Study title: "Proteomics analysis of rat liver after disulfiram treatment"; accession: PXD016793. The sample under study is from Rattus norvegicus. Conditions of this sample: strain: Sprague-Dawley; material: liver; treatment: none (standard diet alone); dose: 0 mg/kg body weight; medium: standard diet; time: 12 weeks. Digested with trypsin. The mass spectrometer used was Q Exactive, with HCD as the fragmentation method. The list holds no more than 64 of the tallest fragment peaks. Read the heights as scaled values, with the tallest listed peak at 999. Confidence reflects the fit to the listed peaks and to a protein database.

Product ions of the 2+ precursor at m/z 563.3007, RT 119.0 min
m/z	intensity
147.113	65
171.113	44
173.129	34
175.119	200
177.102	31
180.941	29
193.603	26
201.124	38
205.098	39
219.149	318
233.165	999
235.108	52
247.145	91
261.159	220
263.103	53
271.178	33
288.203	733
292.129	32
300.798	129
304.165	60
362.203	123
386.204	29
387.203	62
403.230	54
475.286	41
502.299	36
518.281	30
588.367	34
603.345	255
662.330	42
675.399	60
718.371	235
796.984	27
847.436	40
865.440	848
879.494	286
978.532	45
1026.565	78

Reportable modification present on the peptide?
No modification to report.

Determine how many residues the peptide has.
The peptide has 9 residues.

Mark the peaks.
y1 at 175.119, y2 at 288.203, y3 at 403.230, y4 at 502.299, y5 at 603.345, y6 at 718.371, y7 at 865.440, y8 at 978.532, b2 at 261.159, y2-NH3 at 271.178, y3-NH3 at 386.204, y7-H2O at 847.436, a2 at 233.165, internal TV-CO at 173.129, internal TV at 201.124, internal FD-CO at 235.108, internal FD at 263.103

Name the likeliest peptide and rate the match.
- FIFDTVDIR 99%
Further peaks fit a co-eluting peptide: VFGFSLITNK, charge 2, m/z 563.32; its peaks: y1 at 147.113, b2 at 247.145, b3 at 304.165, y3 at 362.203, y4 at 475.286, y5 at 588.367, y6 at 675.399, y8 at 879.494, y9 at 1026.565